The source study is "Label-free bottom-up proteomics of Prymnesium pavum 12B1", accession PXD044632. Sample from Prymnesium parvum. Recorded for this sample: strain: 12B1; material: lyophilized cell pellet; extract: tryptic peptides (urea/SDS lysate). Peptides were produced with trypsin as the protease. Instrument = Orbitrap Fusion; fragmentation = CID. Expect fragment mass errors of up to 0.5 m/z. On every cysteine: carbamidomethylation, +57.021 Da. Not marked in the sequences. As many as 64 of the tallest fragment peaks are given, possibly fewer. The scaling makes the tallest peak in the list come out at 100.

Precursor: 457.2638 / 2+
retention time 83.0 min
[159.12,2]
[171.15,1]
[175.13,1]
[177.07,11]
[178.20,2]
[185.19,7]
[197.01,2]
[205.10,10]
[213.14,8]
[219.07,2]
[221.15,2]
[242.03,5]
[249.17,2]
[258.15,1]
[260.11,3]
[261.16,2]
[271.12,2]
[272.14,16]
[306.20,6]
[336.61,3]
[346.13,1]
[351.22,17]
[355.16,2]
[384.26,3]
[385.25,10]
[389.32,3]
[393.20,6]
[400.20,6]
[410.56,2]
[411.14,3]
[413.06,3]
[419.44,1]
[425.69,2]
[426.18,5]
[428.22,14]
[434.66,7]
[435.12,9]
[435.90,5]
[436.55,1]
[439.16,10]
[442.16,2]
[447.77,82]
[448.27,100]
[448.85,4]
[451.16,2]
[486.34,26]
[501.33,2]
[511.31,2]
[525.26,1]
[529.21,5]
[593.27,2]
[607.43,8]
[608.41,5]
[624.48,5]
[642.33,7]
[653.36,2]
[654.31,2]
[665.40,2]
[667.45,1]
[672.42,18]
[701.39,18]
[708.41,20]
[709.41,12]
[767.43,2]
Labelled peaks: immonium W 159.12; b3 242.03; y2 272.14; y3 385.25; y6²⁺ 393.20; a4 400.20; b4 428.22; precursor-H2O²⁺ 448.27; y4 486.34; b5-H2O 511.31; b5 529.21; b6 642.33; y5 672.42; y6-H2O 767.43
Best hit: AGLWTIPR 99%
Backbone bonds with an ion: 5 of 7; Source protein: Glycosyltransferase family 92 protein (AB1Y20_001651, A0AB34KBH3); Protein positions: 620-627; Organism: Prymnesium parvum; Stretches of unproven order: A1-G2, P7-R8